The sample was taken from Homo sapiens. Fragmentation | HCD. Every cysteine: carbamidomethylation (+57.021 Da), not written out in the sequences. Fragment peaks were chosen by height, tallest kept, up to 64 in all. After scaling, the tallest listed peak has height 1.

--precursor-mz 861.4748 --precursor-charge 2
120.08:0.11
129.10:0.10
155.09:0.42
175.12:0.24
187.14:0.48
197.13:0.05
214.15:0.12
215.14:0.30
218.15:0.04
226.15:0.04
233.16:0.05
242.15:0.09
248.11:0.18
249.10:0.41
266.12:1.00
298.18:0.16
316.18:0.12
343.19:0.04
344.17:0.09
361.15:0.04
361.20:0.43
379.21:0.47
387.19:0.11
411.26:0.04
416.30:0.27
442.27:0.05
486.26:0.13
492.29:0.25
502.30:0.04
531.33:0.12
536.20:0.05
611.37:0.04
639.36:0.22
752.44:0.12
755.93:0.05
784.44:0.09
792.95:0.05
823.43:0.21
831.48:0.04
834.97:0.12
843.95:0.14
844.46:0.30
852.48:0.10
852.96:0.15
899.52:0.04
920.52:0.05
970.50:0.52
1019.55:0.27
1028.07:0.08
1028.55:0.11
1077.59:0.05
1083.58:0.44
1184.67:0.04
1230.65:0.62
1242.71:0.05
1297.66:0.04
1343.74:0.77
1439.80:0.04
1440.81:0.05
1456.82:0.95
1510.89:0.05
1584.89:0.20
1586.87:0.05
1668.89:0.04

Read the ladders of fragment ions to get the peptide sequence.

With a charge of 2+, the precursor at m/z 861.4748 amounts to 1720.935 Da as a neutral molecule.

y ions: C-terminus first, starting mass water plus a proton (19.018):
y1 175.12: +156.10 = R
y3 416.30: +241.18 = a gap (could be K + L/I, in either order)
y4 531.33: +115.03 = D
y6 823.43: +292.10 = a gap (could be E + Y, in either order)
y7 970.50: +147.07 = F
y8 1083.58: +113.08 = L/I
y9 1230.65: +147.07 = F
y10 1343.74: +113.09 = L/I
y11 1456.82: +113.08 = L/I
y12 1584.89: +128.07 = Q
Remainder from the last y ion to MH+: 137.05 = H

b ions in order from the N-terminus, measured from a proton (1.007):
b2 266.12: +265.11 = a gap (could be H + Q, in either order)
b3 379.21: +113.09 = L/I
b4 492.29: +113.08 = L/I
b5 639.36: +147.07 = F
b6 752.44: +113.08 = L/I
b7 899.52: +147.08 = F

Partial sequence: HQLLFLF{292.10}D{241.18}R. Read L as L or I.

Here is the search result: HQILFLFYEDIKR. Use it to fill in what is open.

292.10 = YE (calculated 292.106)
241.18 = IK (calculated 241.179)
Total: 1720.930 Da calculated, 1720.935 Da from the precursor.

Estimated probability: 99%
Marked peaks:
m/z 175.12: y1
m/z 416.30: y3
m/z 531.33: y4
m/z 823.43: y6
m/z 970.50: y7
m/z 1083.58: y8
m/z 1230.65: y9
m/z 1343.74: y10
m/z 1456.82: y11
m/z 1584.89: y12
m/z 792.95: y12++
m/z 266.12: b2
m/z 379.21: b3
m/z 492.29: b4
m/z 639.36: b5
m/z 752.44: b6
m/z 899.52: b7
m/z 1439.80: y11-NH3
m/z 784.44: y12-NH3++
m/z 248.11: b2-H2O
m/z 249.10: b2-NH3
m/z 361.20: b3-H2O
m/z 611.37: a5
m/z 852.48: precursor-H2O++
m/z 852.96: precursor-NH3++
m/z 214.15: QI-CO internal
m/z 242.15: QI internal
m/z 486.26: EDIK internal
m/z 502.30: QILF internal
m/z 120.08: imm F
m/z 1440.81: y11-NH3 M+1